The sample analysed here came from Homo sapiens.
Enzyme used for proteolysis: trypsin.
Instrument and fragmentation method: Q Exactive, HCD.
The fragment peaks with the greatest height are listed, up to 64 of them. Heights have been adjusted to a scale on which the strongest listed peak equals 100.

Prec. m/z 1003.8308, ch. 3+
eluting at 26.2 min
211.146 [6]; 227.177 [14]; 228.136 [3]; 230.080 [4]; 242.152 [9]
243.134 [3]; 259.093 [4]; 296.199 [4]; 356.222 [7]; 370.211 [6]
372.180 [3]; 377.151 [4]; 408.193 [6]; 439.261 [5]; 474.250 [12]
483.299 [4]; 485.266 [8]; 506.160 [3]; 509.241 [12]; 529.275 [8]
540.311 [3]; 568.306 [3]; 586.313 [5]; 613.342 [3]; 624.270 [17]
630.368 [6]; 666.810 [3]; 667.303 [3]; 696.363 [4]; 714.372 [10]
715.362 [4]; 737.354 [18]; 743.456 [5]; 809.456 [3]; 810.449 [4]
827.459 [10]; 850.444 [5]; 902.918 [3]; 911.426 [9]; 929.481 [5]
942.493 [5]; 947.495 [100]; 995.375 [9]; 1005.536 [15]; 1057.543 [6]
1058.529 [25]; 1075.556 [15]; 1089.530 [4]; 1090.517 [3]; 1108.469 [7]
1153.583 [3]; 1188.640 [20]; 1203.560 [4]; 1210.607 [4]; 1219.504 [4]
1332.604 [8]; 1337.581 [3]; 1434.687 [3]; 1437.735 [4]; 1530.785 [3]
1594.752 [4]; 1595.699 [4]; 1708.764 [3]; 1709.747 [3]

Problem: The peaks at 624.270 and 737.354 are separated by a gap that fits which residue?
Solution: For a gap of 113.084, the match is leucine or isoleucine (L/I), with residue mass 113.084.

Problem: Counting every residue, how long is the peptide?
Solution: It contains 25 residues.

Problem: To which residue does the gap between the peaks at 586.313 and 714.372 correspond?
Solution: The interval measures 128.059 and matches glutamine (Q), residue mass 128.059.

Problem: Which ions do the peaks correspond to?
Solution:
y3 408.193
y4 509.241
y5 624.270
y6 737.354
y7 850.444
y8 947.495
y8++ 474.250
y9 1075.556
y10 1188.640
y13 1530.785
b2 227.177
b3 356.222
b4 485.266
b5 586.313
b6 714.372
b7 827.459
b8 942.493
b9 1089.530
b10 1203.560
b11 1332.604
b14 1708.764
y8-H2O 929.481
y9-H2O 1057.543
y9-NH3 1058.529
y9-H2O++ 529.275
b5-H2O 568.306
b6-H2O 696.363
b7-H2O 809.456
PI internal 211.146
NL internal 228.136
DN internal 230.080
QL internal 242.152
LE internal 243.134
EE internal 259.093
LEE internal 372.180
FDN internal 377.151
PIID internal 439.261
DM(+15.99)NE internal 506.160
PIIDT internal 540.311

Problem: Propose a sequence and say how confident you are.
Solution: LLEETQLDM(+15.99)NEFDNLLQPIIDTC(+57.02)TK, 0.90

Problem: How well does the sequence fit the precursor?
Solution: Computed m/z 1003.8192, giving +11.5 ppm error.

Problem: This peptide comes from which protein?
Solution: Calcium homeostasis endoplasmic reticulum protein (CHERP, Q8IWX8), residues 146 to 170.

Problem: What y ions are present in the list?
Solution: y3, y4, y5, y6, y7, y8, y9, y10 and y13.